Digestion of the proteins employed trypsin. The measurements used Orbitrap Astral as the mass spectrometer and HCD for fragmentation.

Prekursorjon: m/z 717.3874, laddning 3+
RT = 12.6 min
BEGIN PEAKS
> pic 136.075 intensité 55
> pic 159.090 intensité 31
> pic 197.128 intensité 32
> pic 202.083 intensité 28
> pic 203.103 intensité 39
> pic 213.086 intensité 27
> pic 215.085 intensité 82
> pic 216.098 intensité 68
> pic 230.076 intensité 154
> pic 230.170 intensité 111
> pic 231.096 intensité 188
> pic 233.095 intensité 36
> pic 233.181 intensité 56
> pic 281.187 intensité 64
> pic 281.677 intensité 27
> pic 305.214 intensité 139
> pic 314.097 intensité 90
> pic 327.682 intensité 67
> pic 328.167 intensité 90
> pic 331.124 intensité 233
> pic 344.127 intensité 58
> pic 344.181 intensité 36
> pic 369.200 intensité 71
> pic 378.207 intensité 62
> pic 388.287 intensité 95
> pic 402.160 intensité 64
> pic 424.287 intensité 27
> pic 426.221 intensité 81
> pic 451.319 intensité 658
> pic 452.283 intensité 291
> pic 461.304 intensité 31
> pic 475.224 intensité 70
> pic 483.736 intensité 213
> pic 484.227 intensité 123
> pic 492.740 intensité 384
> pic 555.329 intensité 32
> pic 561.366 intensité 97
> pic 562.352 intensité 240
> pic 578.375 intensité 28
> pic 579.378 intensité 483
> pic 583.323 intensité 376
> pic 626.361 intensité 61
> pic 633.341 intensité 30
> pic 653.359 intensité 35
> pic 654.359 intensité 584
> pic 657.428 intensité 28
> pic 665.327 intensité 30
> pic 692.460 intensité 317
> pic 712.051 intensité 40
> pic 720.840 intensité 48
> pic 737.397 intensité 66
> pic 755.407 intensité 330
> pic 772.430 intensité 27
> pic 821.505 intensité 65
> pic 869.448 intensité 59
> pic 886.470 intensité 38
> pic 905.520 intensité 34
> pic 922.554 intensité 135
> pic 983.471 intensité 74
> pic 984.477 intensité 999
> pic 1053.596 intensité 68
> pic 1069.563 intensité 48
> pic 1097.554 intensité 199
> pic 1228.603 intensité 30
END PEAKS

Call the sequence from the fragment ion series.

With a charge of 3+, the precursor at m/z 717.3874 amounts to 2149.140 Da as a neutral molecule.

y series from the C-terminal end, starting value H2O + H+ (19.018):
y1 451.319: +432.301 = K(+304.21)
y2 579.378: +128.059 = Q
y3 692.460: +113.082 = L/I
y4 821.505: +129.045 = E
y5 922.554: +101.049 = T
y6 1053.596: +131.042 = M
What is left from the last y ion to MH+: 1096.55 = a gap of unknown composition

b ions: N-terminus first, starting mass one proton (1.007):
b1 452.283: +451.276 = F with the terminal +304.21
b2 583.323: +131.040 = M
b3 654.359: +71.036 = A
b4 755.407: +101.048 = T
b5 869.448: +114.041 = N
b6 984.477: +115.029 = D
b7 1097.554: +113.077 = L/I
b8 1228.603: +131.049 = M

Match = [TMTpro]-FMATNDLMTELQK[TMTpro], mass (calc.) = 2149.141 Da. Caveat: nothing in these steps tells L from I.

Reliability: 99%
Fragment assignments: y1+ +K[TMTpro] 451.32, y2+ +Q 579.38, y3+ +L 692.46, y4+ +E 821.51, y5+ +T 922.55, y6+ +M 1053.60, b1+ +[TMTpro]-F 452.28, b2+ +M 583.32, b3+ +A 654.36, b4+ +T 755.41, b5+ +N 869.45, b6+ +D 984.48, b7+ +L 1097.55, b8+ +M 1228.60, y2-H2O+ 561.37, y2-NH3+ 562.35, y2-NH3++ 281.68, y5-NH3+ 905.52, b4-H2O+ 737.40, a1+ 424.29, a2+ 555.33, a3+ 626.36, a7+ 1069.56, internal ND-CO 202.08, internal TE-CO 203.10, internal TE-H2O 213.09, internal MT-H2O 215.09, internal TN 216.10, internal ND 230.08, internal TE 231.10, internal MT 233.10, internal TND 331.12, internal TEL 344.18, internal ATND 402.16, internal LMTE 475.22, cleaved tag 305.21